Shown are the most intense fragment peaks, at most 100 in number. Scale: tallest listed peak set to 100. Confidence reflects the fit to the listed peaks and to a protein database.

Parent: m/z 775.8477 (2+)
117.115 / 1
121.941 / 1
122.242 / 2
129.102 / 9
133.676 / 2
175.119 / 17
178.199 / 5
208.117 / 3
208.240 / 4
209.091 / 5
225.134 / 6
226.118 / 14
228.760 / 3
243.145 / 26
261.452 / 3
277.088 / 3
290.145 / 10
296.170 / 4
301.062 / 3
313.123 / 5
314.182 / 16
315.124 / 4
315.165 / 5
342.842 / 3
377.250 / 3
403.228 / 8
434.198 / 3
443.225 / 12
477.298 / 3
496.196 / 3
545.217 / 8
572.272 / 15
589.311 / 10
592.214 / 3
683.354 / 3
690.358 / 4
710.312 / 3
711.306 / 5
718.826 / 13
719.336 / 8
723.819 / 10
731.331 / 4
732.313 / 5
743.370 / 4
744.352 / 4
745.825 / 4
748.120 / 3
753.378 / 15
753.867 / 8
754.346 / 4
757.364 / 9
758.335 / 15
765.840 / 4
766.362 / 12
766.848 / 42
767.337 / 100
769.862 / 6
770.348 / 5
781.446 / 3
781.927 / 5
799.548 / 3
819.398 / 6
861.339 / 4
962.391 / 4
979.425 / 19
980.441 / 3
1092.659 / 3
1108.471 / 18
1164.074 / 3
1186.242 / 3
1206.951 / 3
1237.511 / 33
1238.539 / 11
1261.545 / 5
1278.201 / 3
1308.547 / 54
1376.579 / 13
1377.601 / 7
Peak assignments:
m/z 175.119: y1
m/z 290.145: y2
m/z 403.228: y3
m/z 589.311: y4
m/z 690.358: y5
m/z 819.398: y6
m/z 979.425: y7
m/z 1108.471: y8
m/z 1237.511: y9
m/z 1308.547: y10
m/z 718.826: y11++
m/z 243.145: b2
m/z 314.182: b3
m/z 443.225: b4
m/z 572.272: b5
m/z 861.339: b7
m/z 962.391: b8
m/z 1261.545: b10
m/z 1376.579: b11
m/z 710.312: y11-NH3++
m/z 225.134: b2-H2O
m/z 226.118: b2-NH3
m/z 296.170: b3-H2O
m/z 766.848: prec-H2O++
m/z 767.337: prec-NH3++
Ranking:
  NKAEEC(+57.02)ETWIDR [very high]
Explained intensity: 64%
Stretches of unproven order: none

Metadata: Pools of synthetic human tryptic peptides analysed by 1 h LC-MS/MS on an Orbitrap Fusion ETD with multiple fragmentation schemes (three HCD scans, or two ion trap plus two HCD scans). The sample: run type: standard. Fragmented using HCD. Source: synthetic peptides.